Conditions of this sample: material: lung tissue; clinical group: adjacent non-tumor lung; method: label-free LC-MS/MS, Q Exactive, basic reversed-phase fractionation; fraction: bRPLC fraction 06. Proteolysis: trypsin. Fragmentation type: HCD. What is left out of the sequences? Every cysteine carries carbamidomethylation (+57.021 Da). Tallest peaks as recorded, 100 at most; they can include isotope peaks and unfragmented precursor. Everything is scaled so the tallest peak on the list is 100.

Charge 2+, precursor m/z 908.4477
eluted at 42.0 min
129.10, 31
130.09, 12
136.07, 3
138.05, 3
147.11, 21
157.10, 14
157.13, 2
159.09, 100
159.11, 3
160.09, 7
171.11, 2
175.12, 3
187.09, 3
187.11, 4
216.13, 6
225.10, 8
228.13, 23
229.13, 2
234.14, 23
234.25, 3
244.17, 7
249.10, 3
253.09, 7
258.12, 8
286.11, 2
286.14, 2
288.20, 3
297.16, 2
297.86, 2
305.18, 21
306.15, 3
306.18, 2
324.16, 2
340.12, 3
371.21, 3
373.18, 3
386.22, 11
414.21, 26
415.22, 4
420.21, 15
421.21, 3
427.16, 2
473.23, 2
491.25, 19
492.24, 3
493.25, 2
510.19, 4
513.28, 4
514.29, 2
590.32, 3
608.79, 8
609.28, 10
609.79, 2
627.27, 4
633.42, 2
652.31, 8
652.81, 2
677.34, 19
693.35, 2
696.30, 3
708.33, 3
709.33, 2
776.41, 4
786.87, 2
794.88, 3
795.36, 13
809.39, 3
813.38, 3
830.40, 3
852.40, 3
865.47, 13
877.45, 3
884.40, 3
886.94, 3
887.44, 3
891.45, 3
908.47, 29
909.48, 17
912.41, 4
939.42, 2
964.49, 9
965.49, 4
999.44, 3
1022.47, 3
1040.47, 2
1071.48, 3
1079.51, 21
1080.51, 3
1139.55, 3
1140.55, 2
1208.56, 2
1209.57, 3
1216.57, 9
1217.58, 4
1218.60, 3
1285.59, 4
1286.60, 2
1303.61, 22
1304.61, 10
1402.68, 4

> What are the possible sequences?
{"(carb)-LAWVSHDSTVSVADASK": "confident"}

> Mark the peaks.
a1 129.10, y1-NH3 130.09, y1 147.11, b1 157.10, Imm-W 159.09, int(VS-CO) 159.11, Imm-W M+1 160.09, int(VA) 171.11, int(VS) 187.11, y2-H2O 216.13, int(SH) 225.10, b2 228.13, b2 M+1 229.13, y2 234.14, int(HD) 253.09, int(AW) 258.12, int(VAD) 286.14, y3 305.18, y3 M+1 306.18, int(VSH) 324.16, int(SHD) 340.12, a3 386.22, b3 414.21, b3 M+1 415.22, y4 420.21, y4 M+1 421.21, int(SHDS) 427.16, y5 491.25, y5 M+1 492.24, b4 513.28, b4 M+1 514.29, y6 590.32, y12^2 608.79, y13^2 652.31, y13^2 M+1 652.81, y7 677.34, y8 776.41, y15^2 794.88, y16^2 830.40, b7 852.40, b8 939.42, y10 964.49, y10 M+1 965.49, b9-H2O 1022.47, b9 1040.47, y11 1079.51, y11 M+1 1080.51, b10 1139.55, b10 M+1 1140.55, b11-H2O 1208.56, y12 1216.57, y12 M+1 1217.58, y13-H2O 1285.59, y13-H2O M+1 1286.60, y13 1303.61, y13 M+1 1304.61, y14 1402.68

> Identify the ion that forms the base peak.
m/z: 159.09 | Ion: Imm-W | Description: the immonium ion of tryptophan